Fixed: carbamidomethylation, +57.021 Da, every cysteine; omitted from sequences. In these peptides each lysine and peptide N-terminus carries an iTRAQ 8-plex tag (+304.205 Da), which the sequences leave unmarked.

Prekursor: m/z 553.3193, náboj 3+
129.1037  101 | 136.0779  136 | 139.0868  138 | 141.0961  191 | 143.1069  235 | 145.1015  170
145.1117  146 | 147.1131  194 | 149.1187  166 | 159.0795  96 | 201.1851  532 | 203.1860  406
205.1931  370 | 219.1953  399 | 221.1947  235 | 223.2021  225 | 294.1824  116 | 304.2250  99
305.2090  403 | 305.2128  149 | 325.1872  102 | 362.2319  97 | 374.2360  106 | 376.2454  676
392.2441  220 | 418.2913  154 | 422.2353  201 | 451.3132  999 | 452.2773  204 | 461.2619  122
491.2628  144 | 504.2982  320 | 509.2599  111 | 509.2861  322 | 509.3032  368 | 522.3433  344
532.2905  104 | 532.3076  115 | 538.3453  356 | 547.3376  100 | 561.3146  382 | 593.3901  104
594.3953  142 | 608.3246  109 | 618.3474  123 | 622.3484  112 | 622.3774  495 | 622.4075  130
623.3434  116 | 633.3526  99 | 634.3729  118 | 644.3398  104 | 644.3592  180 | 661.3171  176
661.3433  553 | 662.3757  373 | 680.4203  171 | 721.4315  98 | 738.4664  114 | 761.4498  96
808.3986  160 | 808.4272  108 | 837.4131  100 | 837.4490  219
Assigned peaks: 305.2128 is tag ion | 362.2319 is b1 | 451.3132 is y1 | 509.3032 is b2 | 623.3434 is b3 | 837.4490 is b5
Candidates, best first:
- GFNVDLISGK - uncertain

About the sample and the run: Sample source (organism): Felis catus. The sample was digested using trypsin. Analysis was carried out on TripleTOF 5600.